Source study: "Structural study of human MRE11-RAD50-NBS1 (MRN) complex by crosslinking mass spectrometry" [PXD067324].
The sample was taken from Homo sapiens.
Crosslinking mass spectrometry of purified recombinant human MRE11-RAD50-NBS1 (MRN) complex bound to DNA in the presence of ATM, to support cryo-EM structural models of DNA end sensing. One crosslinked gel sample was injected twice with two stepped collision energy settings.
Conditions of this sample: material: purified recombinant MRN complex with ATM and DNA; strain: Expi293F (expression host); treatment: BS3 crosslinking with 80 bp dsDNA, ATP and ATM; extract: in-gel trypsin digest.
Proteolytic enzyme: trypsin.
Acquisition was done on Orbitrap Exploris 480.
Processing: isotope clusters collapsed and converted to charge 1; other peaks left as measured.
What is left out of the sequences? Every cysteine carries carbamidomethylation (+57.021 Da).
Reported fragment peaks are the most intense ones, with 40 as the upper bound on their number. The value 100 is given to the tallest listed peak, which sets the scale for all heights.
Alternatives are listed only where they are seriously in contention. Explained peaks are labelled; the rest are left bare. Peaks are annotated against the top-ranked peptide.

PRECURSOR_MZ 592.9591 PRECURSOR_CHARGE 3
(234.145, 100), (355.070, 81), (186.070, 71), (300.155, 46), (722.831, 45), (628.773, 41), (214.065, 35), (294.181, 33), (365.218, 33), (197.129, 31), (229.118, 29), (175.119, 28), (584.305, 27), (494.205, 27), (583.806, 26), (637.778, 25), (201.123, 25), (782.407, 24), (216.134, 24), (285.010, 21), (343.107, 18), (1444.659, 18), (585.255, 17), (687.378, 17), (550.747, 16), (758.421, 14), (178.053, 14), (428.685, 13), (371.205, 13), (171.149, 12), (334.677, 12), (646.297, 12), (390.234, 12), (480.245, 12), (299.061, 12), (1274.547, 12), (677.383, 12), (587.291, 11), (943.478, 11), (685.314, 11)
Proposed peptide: no peptide assigned
Neutral mass: 1775.855 Da